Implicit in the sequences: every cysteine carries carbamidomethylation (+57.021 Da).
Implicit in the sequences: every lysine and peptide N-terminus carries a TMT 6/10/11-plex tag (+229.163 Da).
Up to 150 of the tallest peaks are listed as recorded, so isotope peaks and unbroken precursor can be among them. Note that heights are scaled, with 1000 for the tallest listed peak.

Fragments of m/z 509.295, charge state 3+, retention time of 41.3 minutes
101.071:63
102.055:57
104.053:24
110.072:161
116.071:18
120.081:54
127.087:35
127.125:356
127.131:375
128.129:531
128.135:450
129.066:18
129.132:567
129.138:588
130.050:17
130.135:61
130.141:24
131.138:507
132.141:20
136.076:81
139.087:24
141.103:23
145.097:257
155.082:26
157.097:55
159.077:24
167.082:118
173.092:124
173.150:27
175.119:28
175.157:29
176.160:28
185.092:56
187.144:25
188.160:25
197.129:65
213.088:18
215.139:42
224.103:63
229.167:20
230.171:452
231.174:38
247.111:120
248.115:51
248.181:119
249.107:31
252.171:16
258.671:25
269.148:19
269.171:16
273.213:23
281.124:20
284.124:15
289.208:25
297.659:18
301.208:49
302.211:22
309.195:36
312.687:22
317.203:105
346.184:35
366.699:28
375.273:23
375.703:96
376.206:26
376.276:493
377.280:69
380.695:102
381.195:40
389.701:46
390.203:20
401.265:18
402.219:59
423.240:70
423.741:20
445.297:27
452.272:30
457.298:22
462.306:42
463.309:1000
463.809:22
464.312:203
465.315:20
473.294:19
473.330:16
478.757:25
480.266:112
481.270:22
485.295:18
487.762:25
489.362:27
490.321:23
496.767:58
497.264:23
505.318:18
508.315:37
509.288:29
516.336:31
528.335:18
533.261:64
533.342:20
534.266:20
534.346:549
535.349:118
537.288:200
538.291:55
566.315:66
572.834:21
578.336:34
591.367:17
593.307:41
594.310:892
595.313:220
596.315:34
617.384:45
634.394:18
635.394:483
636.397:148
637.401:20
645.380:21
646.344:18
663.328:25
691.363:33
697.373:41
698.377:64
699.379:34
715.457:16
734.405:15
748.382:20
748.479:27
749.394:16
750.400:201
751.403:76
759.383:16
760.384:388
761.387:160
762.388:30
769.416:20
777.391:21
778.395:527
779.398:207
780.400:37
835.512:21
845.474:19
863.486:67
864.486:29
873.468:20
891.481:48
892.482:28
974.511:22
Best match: SYGGPSITASK [99%]
Monoisotopic mass: 1524.8554 Da
Explained intensity: 81%
Protein: Keratin 8 (krt8, I3JRI8)
Assignments:
376.276  y1
463.309  y2
534.346  y3
635.394  y4
748.479  y5
835.512  y6
317.203  b1
480.266  b2
537.288  b3
594.310  b4
691.363  b5
778.395  b6
891.481  b7
445.297  y2-H2O
516.336  y3-H2O
258.671  y3-H2O^2
617.384  y4-H2O
309.195  y4-H2O^2
760.384  b6-H2O
873.468  b7-H2O
974.511  b8-H2O
289.208  a1
452.272  a2
566.315  a4
750.400  a6
863.486  a7
127.087  GP-CO internal
145.097  TA-CO internal
155.082  GP internal
157.097  PS-CO internal
159.077  AS internal
167.082  PS-H2O internal
173.092  TA internal
185.092  PS internal
187.144  IT-CO internal
197.129  IT-H2O internal
215.139  IT internal
136.076  imm. Y
230.171  tag ion
127.125  tag reporter
127.131  tag reporter
128.129  tag reporter
128.135  tag reporter
129.132  tag reporter
129.138  tag reporter
130.135  tag reporter
130.141  tag reporter
131.138  tag reporter
132.141  tag reporter iso1
231.174  tag ion iso1
377.280  y1 iso1
464.312  y2 iso1
465.315  y2 iso2
481.270  b2 iso1
535.349  y3 iso1
538.291  b3 iso1
595.313  b4 iso1
596.315  b4 iso2
636.397  y4 iso1
637.401  y4 iso2
751.403  a6 iso1
761.387  b6-H2O iso1
762.388  b6-H2O iso2
779.398  b6 iso1
780.400  b6 iso2
864.486  a7 iso1
892.482  b7 iso1

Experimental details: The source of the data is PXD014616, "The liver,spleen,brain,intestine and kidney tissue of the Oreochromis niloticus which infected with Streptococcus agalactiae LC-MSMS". Source organism: Oreochromis niloticus niloticus. Proteolysis: trypsin. Run on Q Exactive, fragmented with HCD.